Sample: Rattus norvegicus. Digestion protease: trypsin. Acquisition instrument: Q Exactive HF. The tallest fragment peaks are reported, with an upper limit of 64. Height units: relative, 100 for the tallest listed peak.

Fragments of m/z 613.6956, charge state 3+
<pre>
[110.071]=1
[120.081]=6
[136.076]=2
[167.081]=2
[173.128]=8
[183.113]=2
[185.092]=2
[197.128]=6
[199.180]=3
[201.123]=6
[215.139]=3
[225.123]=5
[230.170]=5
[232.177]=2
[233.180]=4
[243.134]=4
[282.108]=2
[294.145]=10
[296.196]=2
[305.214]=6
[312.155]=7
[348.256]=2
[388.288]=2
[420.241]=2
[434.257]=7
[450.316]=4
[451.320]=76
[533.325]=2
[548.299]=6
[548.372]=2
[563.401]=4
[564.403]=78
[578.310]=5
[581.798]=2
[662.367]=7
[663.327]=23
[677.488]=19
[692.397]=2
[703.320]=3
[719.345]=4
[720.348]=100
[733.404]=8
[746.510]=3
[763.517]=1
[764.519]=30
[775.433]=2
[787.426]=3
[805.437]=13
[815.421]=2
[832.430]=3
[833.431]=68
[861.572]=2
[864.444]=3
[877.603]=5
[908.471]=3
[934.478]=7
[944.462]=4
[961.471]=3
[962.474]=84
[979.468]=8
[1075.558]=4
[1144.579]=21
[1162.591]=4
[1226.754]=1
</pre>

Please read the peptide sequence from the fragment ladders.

Precursor (3+) at m/z 613.6956: neutral mass 1838.065 Da.

y series from the C-terminal end, starting value H2O + H+ (19.018):
y1 451.320: +432.302 = K(+304.21)
y2 564.403: +113.083 = L/I
y3 677.488: +113.085 = L/I
y4 764.519: +87.031 = S
y5 877.603: +113.084 = L/I
Final y -> MH+: 961.47 = a gap that this step does not resolve

Reading the b ions from the N-terminus, with a proton (1.007) as the start:
b1 434.257: +433.250 = E with the terminal +304.21
b2 548.299: +114.042 = N
b3 663.327: +115.028 = D
b4 720.348: +57.021 = G
b5 833.431: +113.083 = L/I
b6 962.474: +129.043 = E
b7 1075.558: +113.084 = L/I
b8 1162.591: +87.033 = S
Mass difference, last b ion to MH+ minus H2O: 658.47 = a gap that this step does not resolve

Matched to (tmtpro)-ENDGLEISLIK(tmtpro), 1838.065 Da calc. The masses do not tell L from I, so that choice is not read from the ladders.

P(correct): 99%
Peak labels:
y1	451.320
y2	564.403
y3	677.488
y4	764.519
y5	877.603
b1	434.257
b2	548.299
b3	663.327
b4	720.348
b5	833.431
b6	962.474
b7	1075.558
b8	1162.591
y4-H2O	746.510
b4-NH3	703.320
b5-H2O	815.421
b6-H2O	944.462
b8-H2O	1144.579
a5	805.437
a6	934.478
internal-IS-CO	173.128
internal-IS-H2O	183.113
internal-IS	201.123
internal-LE-CO	215.139
internal-LE-H2O	225.123
internal-LE	243.134
cleaved tag	305.214